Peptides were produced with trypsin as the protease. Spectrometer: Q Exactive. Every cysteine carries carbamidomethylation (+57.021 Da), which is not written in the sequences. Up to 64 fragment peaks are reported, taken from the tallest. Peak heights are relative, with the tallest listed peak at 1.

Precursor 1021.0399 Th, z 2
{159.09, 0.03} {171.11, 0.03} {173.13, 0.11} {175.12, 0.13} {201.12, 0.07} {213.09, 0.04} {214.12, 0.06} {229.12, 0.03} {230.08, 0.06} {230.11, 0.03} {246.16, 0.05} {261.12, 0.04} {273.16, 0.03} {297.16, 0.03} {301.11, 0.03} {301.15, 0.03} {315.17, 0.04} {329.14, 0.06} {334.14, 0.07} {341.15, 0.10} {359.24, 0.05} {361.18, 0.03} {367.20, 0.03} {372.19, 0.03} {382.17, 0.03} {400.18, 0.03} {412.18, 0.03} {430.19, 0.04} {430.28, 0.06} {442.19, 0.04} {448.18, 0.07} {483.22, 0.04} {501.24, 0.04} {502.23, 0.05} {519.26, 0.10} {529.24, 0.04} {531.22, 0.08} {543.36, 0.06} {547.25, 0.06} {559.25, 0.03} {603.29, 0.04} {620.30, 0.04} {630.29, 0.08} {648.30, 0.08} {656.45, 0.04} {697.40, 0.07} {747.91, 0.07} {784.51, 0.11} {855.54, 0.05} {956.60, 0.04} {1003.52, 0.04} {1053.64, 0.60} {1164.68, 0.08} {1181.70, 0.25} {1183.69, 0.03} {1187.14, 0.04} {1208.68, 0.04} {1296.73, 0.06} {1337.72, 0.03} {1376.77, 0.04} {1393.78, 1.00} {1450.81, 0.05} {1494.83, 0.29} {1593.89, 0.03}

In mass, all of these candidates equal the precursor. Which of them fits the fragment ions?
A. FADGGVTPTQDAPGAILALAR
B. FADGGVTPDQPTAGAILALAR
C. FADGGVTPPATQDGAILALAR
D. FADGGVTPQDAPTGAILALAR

Option B. Compare the matched b and y ions: 17 for A, 21 for B, 17 for C and 18 for D.

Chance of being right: 99%
Annotation:
- y1, 175.12
- y2, 246.16
- y3, 359.24
- y4, 430.28
- y5, 543.36
- y6, 656.45
- y8, 784.51
- y9, 855.54
- y10, 956.60
- y11, 1053.64
- y12, 1181.70
- y13, 1296.73
- y14, 1393.78
- y14^2, 697.40
- y15, 1494.83
- y15^2, 747.91
- y16, 1593.89
- b3, 334.14
- b5, 448.18
- b6, 547.25
- b7, 648.30
- y12-NH3, 1164.68
- y14-NH3, 1376.77
- b6-H2O, 529.24
- b7-H2O, 630.29
- a6, 519.26
- a7, 620.30
- VT-CO internal, 173.13
- VT internal, 201.12
- PD internal, 213.09
- GGV internal, 214.12
- DGG internal, 230.08
- TAG internal, 230.11
- ADGG internal, 301.11
- TAGA internal, 301.15
- GGVT internal, 315.17
- DGGV internal, 329.14
- PDQ internal, 341.15
- TPDQ internal, 442.19